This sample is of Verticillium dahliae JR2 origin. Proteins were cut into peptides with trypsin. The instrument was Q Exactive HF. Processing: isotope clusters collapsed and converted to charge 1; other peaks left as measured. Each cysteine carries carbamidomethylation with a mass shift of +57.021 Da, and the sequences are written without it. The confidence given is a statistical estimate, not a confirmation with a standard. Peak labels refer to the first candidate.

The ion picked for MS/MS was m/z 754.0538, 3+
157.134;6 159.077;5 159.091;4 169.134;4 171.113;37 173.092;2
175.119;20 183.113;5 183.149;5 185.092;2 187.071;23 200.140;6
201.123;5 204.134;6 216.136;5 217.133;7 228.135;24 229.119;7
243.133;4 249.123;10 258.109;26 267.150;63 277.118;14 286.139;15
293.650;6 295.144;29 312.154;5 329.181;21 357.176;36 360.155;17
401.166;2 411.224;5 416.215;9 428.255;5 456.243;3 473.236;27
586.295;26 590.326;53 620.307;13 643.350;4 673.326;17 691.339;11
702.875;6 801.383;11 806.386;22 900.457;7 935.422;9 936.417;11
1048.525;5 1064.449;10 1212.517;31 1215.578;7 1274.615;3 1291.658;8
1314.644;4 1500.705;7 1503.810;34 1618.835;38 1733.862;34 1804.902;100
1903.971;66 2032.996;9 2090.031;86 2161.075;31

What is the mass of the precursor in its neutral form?
2259.140 Da, i.e. (m/z − 1.00728) × 3.

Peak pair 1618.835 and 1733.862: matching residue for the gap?
Measured gap 115.027 versus residue mass 115.027: a match to aspartate (D).

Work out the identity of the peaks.
175.119 -> y1 +R; 590.326 -> y6; 1048.525 -> y10; 1291.658 -> y12 +SR; 702.875 -> y13^2 +I; 1503.810 -> y14 +V; 1618.835 -> y15 +D; 1733.862 -> y16 +D; 1804.902 -> y17 +A; 1903.971 -> y18 +V; 2032.996 -> y19 +E; 2090.031 -> y20 +G; 2161.075 -> y21 +A; 171.113 -> b2 +VA; 228.135 -> b3 +G; 357.176 -> b4 +E; 456.243 -> b5 +V; 200.140 -> a3; 329.181 -> a4; 159.077 -> internal-GE-CO; 183.113 -> internal-IS-H2O; 187.071 -> internal-GE; 201.123 -> internal-IS; 229.119 -> internal-EV; 243.133 -> internal-LE; 258.109 -> internal-AGE; 286.139 -> internal-GEV; 401.166 -> internal-VADD

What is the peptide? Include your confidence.
VAGEVADDVISRLETDGSSLAR - 99%

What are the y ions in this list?
y1, y6, y10, y12, y13, y14, y15, y16, y17, y18, y19, y20 and y21.